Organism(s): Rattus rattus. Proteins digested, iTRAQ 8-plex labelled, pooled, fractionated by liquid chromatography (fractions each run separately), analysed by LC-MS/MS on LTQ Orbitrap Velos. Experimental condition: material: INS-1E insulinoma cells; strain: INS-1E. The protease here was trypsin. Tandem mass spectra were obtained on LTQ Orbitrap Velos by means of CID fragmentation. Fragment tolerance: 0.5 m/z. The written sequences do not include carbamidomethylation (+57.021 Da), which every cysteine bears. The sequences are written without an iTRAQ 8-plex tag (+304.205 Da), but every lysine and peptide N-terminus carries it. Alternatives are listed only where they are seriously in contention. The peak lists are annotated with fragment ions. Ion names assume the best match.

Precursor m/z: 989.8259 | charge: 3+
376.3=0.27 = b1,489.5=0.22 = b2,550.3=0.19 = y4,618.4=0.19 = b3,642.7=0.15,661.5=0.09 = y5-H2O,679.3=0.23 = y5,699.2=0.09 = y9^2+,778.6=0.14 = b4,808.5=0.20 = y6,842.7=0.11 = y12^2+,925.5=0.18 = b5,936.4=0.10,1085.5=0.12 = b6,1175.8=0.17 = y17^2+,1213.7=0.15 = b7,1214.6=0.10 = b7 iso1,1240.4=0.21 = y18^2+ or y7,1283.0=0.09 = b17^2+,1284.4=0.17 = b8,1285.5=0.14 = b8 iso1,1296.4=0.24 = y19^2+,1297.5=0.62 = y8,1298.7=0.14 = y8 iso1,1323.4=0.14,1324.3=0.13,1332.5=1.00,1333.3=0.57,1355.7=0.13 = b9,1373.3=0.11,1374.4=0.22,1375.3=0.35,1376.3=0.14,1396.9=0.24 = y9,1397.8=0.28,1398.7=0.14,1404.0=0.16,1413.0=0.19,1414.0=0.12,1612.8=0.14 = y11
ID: ALECFCQAASEVGKEEFLDR (almost certain, 99%)
Modified residues: only the fixed ones; Elemental formula: C114[13C]14H203N33[15N]2O41S2; Mass error: -5.7 ppm; Explained intensity: 55%; Backbone bonds with an ion: 15 of 19; Order not fixed by the main ion series: S10-E11, G13-K14, L18-R20